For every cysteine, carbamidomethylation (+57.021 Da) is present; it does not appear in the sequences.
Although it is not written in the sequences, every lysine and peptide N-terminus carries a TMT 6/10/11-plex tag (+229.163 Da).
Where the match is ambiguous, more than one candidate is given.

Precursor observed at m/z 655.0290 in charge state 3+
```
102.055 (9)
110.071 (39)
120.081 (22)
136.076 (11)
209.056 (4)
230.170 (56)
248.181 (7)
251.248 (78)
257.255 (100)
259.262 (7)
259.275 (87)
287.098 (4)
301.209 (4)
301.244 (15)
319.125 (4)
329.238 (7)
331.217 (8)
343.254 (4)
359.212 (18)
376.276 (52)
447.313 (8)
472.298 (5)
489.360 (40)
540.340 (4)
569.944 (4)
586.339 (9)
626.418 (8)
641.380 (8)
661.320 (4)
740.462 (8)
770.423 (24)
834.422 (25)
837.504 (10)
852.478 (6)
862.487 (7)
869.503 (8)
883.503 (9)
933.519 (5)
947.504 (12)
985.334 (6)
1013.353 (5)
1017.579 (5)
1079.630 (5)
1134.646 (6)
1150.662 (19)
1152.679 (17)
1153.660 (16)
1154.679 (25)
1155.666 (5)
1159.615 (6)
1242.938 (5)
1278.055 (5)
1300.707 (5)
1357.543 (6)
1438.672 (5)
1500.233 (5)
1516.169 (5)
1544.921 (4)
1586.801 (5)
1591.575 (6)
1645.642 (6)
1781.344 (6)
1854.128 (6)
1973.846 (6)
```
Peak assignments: y1+ +K (376.276); y2+ +I (489.360); y3+ +H (626.418); y4+ +N (740.462); y5+ +E (869.503); b1+ +V (329.238); b5+ (834.422); b6+ +I (947.504); y5-NH3+ (852.478); b4-CH4SO+ (641.380); b5-CH4SO+ (770.423); b6-CH4SO+ (883.503); b8-CH4SO+ (1159.615); a1+ (301.244); imm. E (102.055); imm. H (110.071); imm. F (120.081); whole tag (230.170)
Candidates, best first:
#1 VM(+15.99)QTEIFENHIK - 0.99
Calculated mass: 1962.0650 Da
Explained intensity: 38%
Bonds covered: 8 of 11
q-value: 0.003
Taxon: Mytilus galloprovincialis
Order not fixed by the main ion series: M2-E5

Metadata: The sample material stems from Mytilus galloprovincialis. Protease for the digest: trypsin. The instrument was LTQ Orbitrap Elite.